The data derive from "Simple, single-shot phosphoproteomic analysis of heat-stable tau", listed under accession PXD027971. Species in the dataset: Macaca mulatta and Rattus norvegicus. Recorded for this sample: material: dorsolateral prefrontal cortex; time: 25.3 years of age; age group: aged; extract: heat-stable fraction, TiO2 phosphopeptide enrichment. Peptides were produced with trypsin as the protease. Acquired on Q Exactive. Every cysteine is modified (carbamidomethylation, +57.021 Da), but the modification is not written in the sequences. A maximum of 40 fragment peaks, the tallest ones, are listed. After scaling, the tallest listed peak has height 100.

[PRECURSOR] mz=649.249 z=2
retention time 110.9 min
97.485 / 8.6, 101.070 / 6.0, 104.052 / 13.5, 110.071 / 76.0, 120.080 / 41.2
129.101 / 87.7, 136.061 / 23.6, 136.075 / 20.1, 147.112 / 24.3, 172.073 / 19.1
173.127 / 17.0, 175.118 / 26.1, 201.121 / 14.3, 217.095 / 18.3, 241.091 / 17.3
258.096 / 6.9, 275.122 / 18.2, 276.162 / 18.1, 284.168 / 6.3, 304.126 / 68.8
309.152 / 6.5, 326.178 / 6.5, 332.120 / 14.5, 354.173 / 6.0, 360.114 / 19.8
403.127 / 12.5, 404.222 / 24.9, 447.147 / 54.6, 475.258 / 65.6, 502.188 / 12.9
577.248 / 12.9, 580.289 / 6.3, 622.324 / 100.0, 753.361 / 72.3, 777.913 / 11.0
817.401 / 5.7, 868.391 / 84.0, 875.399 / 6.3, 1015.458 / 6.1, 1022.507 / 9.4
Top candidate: DS(+79.97)FDMFAQTR
Confidence: firm, 99%
Mods: phosphorylation on S2 | Theoretical neutral mass: 1296.4846 Da | Bonds covered: 8 of 9 | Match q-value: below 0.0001 | Observed mass: 1296.483 Da
Assignments:
97.485 / 8.6 = ?, 101.070 / 6.0 = imm. Q, 104.052 / 13.5 = imm. M, 110.071 / 76.0 = ?, 120.080 / 41.2 = imm. F
129.101 / 87.7 = ?, 136.061 / 23.6 = ?, 136.075 / 20.1 = ?, 147.112 / 24.3 = ?, 172.073 / 19.1 = ?
173.127 / 17.0 = ?, 175.118 / 26.1 = y1, 201.121 / 14.3 = ?, 217.095 / 18.3 = ?, 241.091 / 17.3 = ?
258.096 / 6.9 = ?, 275.122 / 18.2 = ?, 276.162 / 18.1 = y2, 284.168 / 6.3 = ?, 304.126 / 68.8 = ?
309.152 / 6.5 = ?, 326.178 / 6.5 = ?, 332.120 / 14.5 = b3-H3PO4, 354.173 / 6.0 = ?, 360.114 / 19.8 = ?
403.127 / 12.5 = ?, 404.222 / 24.9 = y3, 447.147 / 54.6 = b4-H3PO4, 475.258 / 65.6 = y4, 502.188 / 12.9 = ?
577.248 / 12.9 = ?, 580.289 / 6.3 = ?, 622.324 / 100.0 = y5, 753.361 / 72.3 = y6, 777.913 / 11.0 = ?
817.401 / 5.7 = ?, 868.391 / 84.0 = y7, 875.399 / 6.3 = ?, 1015.458 / 6.1 = y8, 1022.507 / 9.4 = ?